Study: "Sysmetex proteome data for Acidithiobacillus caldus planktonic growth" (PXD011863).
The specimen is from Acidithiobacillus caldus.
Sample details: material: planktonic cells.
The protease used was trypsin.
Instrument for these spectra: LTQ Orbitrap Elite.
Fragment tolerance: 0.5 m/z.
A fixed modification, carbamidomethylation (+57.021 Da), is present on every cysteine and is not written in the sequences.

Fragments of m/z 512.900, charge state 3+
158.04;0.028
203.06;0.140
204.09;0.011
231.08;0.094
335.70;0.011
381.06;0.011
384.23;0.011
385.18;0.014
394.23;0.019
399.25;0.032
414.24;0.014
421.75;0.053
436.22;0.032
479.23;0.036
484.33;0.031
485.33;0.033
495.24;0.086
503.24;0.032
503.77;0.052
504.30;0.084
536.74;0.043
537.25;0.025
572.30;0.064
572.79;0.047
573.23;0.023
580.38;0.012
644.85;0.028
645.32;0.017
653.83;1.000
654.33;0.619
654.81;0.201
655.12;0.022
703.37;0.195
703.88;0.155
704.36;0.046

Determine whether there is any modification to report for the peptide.
Modifications to report: none.

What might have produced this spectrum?
  MVYADDGDRHTTR - 99%

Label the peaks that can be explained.
- 158.04: y1-NH3
- 203.06: a2
- 231.08: b2
- 421.75: y7++
- 479.23: y8++
- 503.24: b9-H2O++
- 536.74: y9++
- 644.85: y11-H2O++
- 653.83: y11++
- 703.37: y12++

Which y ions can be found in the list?
y7, y8, y9, y11 and y12.

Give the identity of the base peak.
mz=653.83; ion=y11++; description=the last 11 residues (YADDGDRHTTR), charge 2+